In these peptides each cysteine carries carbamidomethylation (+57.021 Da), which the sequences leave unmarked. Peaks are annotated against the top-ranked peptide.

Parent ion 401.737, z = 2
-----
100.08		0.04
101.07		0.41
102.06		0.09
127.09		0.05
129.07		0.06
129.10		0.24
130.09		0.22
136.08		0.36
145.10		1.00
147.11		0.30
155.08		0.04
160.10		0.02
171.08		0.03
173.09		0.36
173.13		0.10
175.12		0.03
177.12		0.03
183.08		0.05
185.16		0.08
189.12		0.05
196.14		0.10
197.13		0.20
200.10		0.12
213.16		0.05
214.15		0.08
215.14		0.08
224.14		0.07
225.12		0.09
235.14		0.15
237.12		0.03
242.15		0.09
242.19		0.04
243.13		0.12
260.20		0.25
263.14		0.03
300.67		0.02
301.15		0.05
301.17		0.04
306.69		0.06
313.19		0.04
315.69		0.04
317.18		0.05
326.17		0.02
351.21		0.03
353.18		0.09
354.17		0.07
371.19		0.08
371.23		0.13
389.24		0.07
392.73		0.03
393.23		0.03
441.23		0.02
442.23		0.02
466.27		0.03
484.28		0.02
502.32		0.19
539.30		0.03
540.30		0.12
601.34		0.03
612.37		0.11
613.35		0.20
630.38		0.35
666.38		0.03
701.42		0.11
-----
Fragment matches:
* 147.11 = y1
* 260.20 = y2
* 630.38 = y5
* 315.69 = y5^2
* 701.42 = y6
* 351.21 = y6^2
* 173.09 = b2
* 129.10 = y1-18
* 130.09 = y1-17
* 242.19 = y2-18
* 371.23 = y3-17
* 612.37 = y5-18
* 613.35 = y5-17
* 306.69 = y5-18^2
* 155.08 = b2-18
* 145.10 = a2
* 392.73 = p-18^2
* 393.23 = p-17^2
* 214.15 = int. QI-28
* 215.14 = int. LE-28
* 225.12 = int. LE-18
* 242.15 = int. QI
* 243.13 = int. LE
* 353.18 = int. LEQ-18
* 371.19 = int. LEQ
* 442.23 = int. ALEQ
* 484.28 = int. LEQI
* 101.07 = immonium Q
* 102.06 = immonium E
ID: TALEQIK
Confidence in the match: medium, 80%
Next best: -

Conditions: Proteolytic enzyme: trypsin. Instrument used: Q Exactive. Fragmentation used: HCD.